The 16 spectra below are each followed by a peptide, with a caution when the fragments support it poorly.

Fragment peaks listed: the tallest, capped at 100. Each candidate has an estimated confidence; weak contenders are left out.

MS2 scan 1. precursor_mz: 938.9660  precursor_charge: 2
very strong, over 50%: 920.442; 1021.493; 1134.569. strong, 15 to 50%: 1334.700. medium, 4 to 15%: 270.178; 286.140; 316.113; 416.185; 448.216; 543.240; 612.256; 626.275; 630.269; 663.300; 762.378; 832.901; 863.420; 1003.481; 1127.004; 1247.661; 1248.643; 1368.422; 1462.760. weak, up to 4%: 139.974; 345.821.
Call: VDAEQSILTGTVSQD[Carbamidomethyl]TR
Confidence in the match: moderate, 70%
Assigned peaks: b3 = 286.140; internal-DAE = 316.113; y3 = 448.216; b5 = 543.240; b6-H2O = 612.256; b6 = 630.269; y5 = 663.300; y6 = 762.378; y7 = 863.420; y8 = 920.442; y9-H2O = 1003.481; y9 = 1021.493; y10 = 1134.569; y11 = 1247.661; y12 = 1334.700; y13 = 1462.760

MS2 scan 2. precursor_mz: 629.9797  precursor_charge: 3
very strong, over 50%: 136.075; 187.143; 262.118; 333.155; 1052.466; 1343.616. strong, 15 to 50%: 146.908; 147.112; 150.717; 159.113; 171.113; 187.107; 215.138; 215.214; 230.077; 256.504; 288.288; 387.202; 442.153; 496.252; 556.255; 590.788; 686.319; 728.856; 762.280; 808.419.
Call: FNAVIYKEENLYGD[Carbamidomethyl]R
Confidence in the match: very weak, 15%
Not ruled out: FNAVIYKEE[Carbamidomethyl]NLYGDR - very weak, 10%; FNAVIYKE[Carbamidomethyl]ENLYGDR - very weak, 10%
Assigned peaks (top candidate): imm Y = 136.075; internal-AV = 171.113; internal-GD[Carbamidomethyl] = 230.077; b2 = 262.118; b3 = 333.155; y9²⁺ = 590.788; y11²⁺ = 728.856; y8 = 1052.466; y10 = 1343.616

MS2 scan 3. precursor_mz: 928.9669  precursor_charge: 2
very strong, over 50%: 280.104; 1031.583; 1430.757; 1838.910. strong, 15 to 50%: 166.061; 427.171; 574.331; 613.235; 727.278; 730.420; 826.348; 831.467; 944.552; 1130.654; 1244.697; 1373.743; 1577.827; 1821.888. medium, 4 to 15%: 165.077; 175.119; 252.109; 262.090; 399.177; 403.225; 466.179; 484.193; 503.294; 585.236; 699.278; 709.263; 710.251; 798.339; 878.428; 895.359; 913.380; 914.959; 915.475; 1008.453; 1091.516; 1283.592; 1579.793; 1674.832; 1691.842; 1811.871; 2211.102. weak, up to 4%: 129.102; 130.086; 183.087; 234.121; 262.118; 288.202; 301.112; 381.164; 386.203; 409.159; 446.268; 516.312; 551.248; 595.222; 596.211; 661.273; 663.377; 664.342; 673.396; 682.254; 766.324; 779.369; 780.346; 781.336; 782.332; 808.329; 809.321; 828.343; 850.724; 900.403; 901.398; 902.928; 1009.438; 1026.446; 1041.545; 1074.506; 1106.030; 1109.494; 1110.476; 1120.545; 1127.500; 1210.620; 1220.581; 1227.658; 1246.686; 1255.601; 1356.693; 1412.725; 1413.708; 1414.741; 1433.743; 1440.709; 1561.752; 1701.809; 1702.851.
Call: [Formyl]-HNFGENVSLTGVAGGTIR
Confidence in the match: strong, 90%
PTMs: formylation on the N-terminus | Chemical formula: C79H125N25O27 | Monoisotopic mass: 1855.9177 Da
Assigned peaks: b1 = 166.061; y1 = 175.119; internal-NF-CO = 234.121; a2 = 252.109; b2-H2O = 262.090; internal-NF = 262.118; b2 = 280.104; y2 = 288.202; internal-GEN = 301.112; a3 = 399.177; b3-H2O = 409.159; b3 = 427.171; y4 = 446.268; b4-H2O = 466.179; b4 = 484.193; y5 = 503.294; y6 = 574.331; b5-H2O = 595.222; b5-NH3 = 596.211; b5 = 613.235; y7 = 673.396; b6-H2O = 709.263; b6-NH3 = 710.251; b6 = 727.278; y8 = 730.420; b7-H2O = 808.329; b7-NH3 = 809.321; b7 = 826.348; y9 = 831.467; b8-H2O = 895.359; b8 = 913.380; y10 = 944.552; b9-H2O = 1008.453; b9-NH3 = 1009.438; y11 = 1031.583; b10-H2O = 1109.494; b10-NH3 = 1110.476; b10 = 1127.500; y12 = 1130.654; y13-NH3 = 1227.658; y13 = 1244.697; a12 = 1255.601; b12 = 1283.592; y14 = 1373.743; y15 = 1430.757; y16 = 1577.827; y17-NH3 = 1674.832

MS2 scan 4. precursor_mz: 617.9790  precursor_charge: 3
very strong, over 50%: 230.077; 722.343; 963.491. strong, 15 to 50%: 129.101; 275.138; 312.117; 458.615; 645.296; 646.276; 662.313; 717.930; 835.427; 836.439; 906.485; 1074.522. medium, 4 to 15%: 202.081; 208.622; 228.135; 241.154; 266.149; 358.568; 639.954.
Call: DNLTAFVQGAIS[Formyl]QQGFK
Confidence in the match: very weak, 35%
Assigned peaks: y1-H2O = 129.101; a2 = 202.081; internal-NL = 228.135; b2 = 230.077; b6-NH3 = 645.296; b6 = 662.313; y6 = 722.343; y7 = 835.427; y9 = 963.491; y10-NH3 = 1074.522

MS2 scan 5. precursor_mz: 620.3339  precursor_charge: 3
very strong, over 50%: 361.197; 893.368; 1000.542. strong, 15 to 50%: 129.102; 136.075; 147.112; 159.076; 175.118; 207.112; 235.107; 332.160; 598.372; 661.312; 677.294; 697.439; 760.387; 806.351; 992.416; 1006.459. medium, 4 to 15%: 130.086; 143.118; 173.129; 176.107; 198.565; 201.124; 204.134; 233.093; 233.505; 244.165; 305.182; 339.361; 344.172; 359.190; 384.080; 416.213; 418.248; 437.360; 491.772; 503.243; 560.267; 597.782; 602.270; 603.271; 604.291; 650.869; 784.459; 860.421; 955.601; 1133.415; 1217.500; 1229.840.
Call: RGLGITVSSEVVTGSPD[Carbamidomethyl]K
Confidence in the match: moderate, 70%
Assigned peaks: y1-H2O = 129.102; y1-NH3 = 130.086; y1 = 147.112; y3 = 416.213; b10-H2O²⁺ = 491.772; y4 = 503.243; y5 = 560.267; b6 = 598.372; y6 = 661.312; b7 = 697.439; y7 = 760.387; b8 = 784.459; b10 = 1000.542

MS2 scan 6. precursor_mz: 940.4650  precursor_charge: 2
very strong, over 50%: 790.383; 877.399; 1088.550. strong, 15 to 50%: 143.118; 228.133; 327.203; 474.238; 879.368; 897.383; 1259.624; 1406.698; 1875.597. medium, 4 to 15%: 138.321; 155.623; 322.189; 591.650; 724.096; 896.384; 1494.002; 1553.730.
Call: [Carbamidomethyl]-IGVM[Oxidation]FGNPETTTGGNALK
Confidence in the match: weak, 40%
Assigned peaks: a1 = 143.118; b2 = 228.133; b3 = 327.203; b4 = 474.238; y11 = 1088.550; y13 = 1259.624; y14 = 1406.698; y15 = 1553.730

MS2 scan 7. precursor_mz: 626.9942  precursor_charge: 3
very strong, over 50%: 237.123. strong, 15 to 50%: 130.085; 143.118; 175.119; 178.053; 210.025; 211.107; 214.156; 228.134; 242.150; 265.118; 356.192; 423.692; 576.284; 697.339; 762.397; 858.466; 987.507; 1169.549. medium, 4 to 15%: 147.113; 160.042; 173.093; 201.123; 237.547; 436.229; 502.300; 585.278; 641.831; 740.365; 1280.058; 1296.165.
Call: VQQLQISVDQH[Carbamidomethyl]GDNLK
Confidence in the match: very weak, 20%
Not ruled out: VQQLQISVDQHGD[Carbamidomethyl]NLK - very weak, 15%
Assigned peaks (top candidate): y1-NH3 = 130.085; y1 = 147.113; b2-NH3 = 211.107; b2 = 228.134; b3 = 356.192; y10-H2O²⁺ = 576.284; y10²⁺ = 585.278; y11²⁺ = 641.831; y12-NH3²⁺ = 697.339; y6 = 740.365; y13²⁺ = 762.397; y10 = 1169.549

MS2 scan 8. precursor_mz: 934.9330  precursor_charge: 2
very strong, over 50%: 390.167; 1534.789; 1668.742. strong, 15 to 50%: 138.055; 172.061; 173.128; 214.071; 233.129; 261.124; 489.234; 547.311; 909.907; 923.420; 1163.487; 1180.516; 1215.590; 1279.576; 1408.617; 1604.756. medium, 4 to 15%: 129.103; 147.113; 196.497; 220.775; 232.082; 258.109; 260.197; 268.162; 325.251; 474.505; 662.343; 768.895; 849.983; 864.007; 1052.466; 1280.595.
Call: SLPYEVQEM[Oxidation]NN[Deamidated]DATLK
Confidence in the match: strong, 95%
PTMs: oxidation on M9 and deamidation on N11 | Chemical formula: C79H125N19O31S | Monoisotopic mass: 1867.8510 Da
Assigned peaks: y1-H2O = 129.103; y1 = 147.113; a2 = 173.128; y2 = 260.197; internal-PYE = 390.167; internal-PYEV = 489.234; y5 = 547.311; y6 = 662.343; y8 = 923.420; y9 = 1052.466; y10-NH3 = 1163.487; y10 = 1180.516; y11-CH4SO = 1215.590; y11 = 1279.576; y12 = 1408.617; y14-CH4SO = 1604.756; y14 = 1668.742

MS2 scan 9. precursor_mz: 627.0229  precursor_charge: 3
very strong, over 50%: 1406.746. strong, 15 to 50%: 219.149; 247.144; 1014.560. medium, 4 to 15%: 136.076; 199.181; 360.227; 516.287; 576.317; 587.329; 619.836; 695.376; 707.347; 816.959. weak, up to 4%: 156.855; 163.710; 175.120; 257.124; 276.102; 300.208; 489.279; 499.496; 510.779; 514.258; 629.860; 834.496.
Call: no reliable match

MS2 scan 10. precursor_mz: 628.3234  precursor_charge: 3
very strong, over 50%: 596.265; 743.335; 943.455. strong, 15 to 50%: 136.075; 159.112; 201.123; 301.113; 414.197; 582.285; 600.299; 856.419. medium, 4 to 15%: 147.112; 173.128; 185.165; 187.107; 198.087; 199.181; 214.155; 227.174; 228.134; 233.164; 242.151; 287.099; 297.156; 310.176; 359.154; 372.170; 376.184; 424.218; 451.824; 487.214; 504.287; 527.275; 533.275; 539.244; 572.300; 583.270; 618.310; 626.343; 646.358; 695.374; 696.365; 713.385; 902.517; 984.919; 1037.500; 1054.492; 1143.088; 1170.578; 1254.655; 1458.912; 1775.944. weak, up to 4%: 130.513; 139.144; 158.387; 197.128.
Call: SVD[Carbamidomethyl]QLIVQSLFGDNYK
Confidence in the match: strong, 90%
PTMs: carbamidomethylation on D3 | Chemical formula: C84H131N21O28 | Monoisotopic mass: 1881.9472 Da
Assigned peaks: imm Y = 136.075; y1 = 147.112; a2 = 159.112; internal-SL-CO = 173.128; b2 = 187.107; internal-LI-CO = 199.181; internal-SL = 201.123; internal-QL-CO = 214.155; internal-LI = 227.174; internal-VQ = 228.134; internal-QL = 242.151; internal-GDN = 287.099; internal-D[Carbamidomethyl]Q = 301.113; y2 = 310.176; b3 = 359.154; y6²⁺ = 372.170; internal-D[Carbamidomethyl]QL = 414.197; y3 = 424.218; b4 = 487.214; y4 = 539.244; a5 = 572.300; b5-H2O = 582.285; b5-NH3 = 583.270; y5 = 596.265; b5 = 600.299; b6-H2O = 695.374; b6 = 713.385; y6 = 743.335; y7 = 856.419; y8 = 943.455; y9-NH3 = 1054.492; y10 = 1170.578

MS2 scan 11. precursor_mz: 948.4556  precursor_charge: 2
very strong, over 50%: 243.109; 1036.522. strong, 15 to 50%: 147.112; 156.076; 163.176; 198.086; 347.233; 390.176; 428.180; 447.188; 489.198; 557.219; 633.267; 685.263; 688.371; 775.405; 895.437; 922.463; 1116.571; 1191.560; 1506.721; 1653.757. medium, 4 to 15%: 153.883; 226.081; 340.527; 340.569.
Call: [Carbamidomethyl]-ANFNENINFSGHFSLK
Confidence in the match: moderate, 70%
Assigned peaks: y1 = 147.112; b2-NH3 = 226.081; b2 = 243.109; y3 = 347.233; b3 = 390.176; b5 = 633.267; y6 = 688.371; y7 = 775.405; y8 = 922.463; y9 = 1036.522; y13 = 1506.721

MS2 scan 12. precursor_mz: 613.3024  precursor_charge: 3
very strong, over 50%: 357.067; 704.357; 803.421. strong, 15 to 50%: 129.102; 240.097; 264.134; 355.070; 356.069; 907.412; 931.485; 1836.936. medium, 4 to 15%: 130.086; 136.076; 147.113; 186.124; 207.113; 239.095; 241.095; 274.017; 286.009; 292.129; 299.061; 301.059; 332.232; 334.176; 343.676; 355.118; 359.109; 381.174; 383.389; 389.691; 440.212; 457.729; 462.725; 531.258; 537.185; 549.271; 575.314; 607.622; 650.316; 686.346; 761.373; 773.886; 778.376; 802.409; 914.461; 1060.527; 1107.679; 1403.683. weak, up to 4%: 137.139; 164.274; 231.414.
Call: [Carbamidomethyl]-SFKETQEQVENEGKK
Confidence in the match: moderate, 70%
Assigned peaks: y1-H2O = 129.102; y1-NH3 = 130.086; y1 = 147.113; internal-GK = 186.124; a2 = 264.134; b2 = 292.129; y3 = 332.232; y6-H2O²⁺ = 343.676; b6-NH3²⁺ = 381.174; b6²⁺ = 389.691; y8-NH3²⁺ = 457.729; b4-H2O = 531.258; b4 = 549.271; y5 = 575.314; p-NH3³⁺ = 607.622; b5 = 650.316; y6-H2O = 686.346; y6 = 704.357; y13²⁺ = 773.886; b6 = 778.376; y7 = 803.421; b7 = 907.412; y8-NH3 = 914.461; y8 = 931.485; y9 = 1060.527

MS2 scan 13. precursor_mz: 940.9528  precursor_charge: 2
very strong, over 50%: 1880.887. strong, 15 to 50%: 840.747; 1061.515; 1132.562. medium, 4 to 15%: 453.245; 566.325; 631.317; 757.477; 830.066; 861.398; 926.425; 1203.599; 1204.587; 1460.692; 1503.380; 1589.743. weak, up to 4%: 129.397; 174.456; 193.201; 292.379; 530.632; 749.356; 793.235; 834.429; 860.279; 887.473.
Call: KYEAE[Carbamidomethyl]AATVTEAVNGDR
Confidence in the match: very weak, 35%
Assigned peaks: y6 = 631.317; b6 = 749.356; y8 = 861.398; y10 = 1061.515; y11 = 1132.562; y12 = 1203.599; y14 = 1460.692; y15 = 1589.743

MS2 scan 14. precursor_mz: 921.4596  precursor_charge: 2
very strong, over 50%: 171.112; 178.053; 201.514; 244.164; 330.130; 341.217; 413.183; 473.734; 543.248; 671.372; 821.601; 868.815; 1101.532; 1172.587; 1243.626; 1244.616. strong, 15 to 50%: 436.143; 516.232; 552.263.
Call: AVVAEEAAATEEVE[Carbamidomethyl]AAPK
Confidence in the match: very weak, 35%
Assigned peaks: b2 = 171.112; y2 = 244.164; internal-AEE = 330.130; b4 = 341.217; y6 = 671.372; y10 = 1101.532; y11 = 1172.587; y12 = 1243.626

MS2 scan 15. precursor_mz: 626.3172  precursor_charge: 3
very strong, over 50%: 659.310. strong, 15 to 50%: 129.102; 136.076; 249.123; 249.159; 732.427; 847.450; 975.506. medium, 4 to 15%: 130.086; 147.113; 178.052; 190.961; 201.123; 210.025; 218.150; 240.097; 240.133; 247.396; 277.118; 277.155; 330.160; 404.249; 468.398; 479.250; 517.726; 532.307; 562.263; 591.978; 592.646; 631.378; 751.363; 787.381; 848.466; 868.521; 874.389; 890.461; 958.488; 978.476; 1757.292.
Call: YLVQKEEISQPSE[Carbamidomethyl]NR
Confidence in the match: moderate, 70%
Assigned peaks: imm Y = 136.076; internal-IS = 201.123; a2 = 249.159; b2 = 277.155; y5²⁺ = 330.160; y4 = 562.263; y5 = 659.310; y12²⁺ = 751.363; y6 = 787.381; y7 = 874.389; b7 = 890.461

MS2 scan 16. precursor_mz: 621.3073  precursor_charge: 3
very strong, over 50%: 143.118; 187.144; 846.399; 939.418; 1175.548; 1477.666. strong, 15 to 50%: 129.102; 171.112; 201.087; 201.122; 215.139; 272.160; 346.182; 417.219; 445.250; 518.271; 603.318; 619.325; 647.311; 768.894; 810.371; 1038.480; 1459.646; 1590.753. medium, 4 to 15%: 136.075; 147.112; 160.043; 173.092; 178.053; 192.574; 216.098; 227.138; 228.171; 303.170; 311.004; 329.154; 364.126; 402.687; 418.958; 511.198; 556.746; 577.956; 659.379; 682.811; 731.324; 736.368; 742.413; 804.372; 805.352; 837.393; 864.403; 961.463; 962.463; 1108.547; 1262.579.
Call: none found

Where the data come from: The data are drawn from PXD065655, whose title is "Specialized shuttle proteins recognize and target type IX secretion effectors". The sample derives from Flavobacterium johnsoniae. Proteolysis was carried out with trypsin. MS/MS acquired on Q Exactive Plus. Fragment peaks have been charge-reduced to 1+ wherever their charge could be determined.